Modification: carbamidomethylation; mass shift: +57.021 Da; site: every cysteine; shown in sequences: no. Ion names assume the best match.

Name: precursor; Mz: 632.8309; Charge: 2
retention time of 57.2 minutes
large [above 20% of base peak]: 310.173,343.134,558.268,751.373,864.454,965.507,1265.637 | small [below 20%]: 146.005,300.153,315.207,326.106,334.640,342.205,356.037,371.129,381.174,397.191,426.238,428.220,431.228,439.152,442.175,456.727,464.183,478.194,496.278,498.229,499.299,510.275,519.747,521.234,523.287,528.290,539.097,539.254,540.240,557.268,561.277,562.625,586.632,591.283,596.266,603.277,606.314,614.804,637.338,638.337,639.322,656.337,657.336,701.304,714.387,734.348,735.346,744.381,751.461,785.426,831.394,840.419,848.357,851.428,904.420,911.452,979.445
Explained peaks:
ion	m/z
y2+ +YK	310.173
y4+ +NV	523.287
y5+ +N	637.338
y6+ +N	751.373
y7+ +L	864.454
y8+ +T	965.507
b3+ +DAI	300.153
y6-NH3+	734.348
b5-H2O+	496.278
internal-NNN	343.134
Candidate: DAITLNNNVYK
Confidence: firm, 99%
PTMs: none | Chemical formula: C55H89N15O19 | Explained intensity: 38% | Bonds covered: 6 of 10 | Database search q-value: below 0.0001 | From protein: Phospholipid-transporting ATPase neo1 (neo1, Q10309) | Species: Schizosaccharomyces pombe | Neutral mass: 1263.647 Da | Order taken from the database: D1-I3, N8-V9, Y10-K11

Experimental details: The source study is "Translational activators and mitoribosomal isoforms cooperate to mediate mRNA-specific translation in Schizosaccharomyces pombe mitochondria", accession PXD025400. Sample source (organism): Schizosaccharomyces pombe 927. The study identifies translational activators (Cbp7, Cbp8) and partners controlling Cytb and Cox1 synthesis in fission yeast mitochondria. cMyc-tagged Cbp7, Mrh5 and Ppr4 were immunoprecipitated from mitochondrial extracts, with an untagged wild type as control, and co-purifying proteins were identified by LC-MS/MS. Sample details: material: mitochondria; extract: anti-cMyc immunoprecipitate. Enzyme used for proteolysis: trypsin. MS used: timsTOF Pro.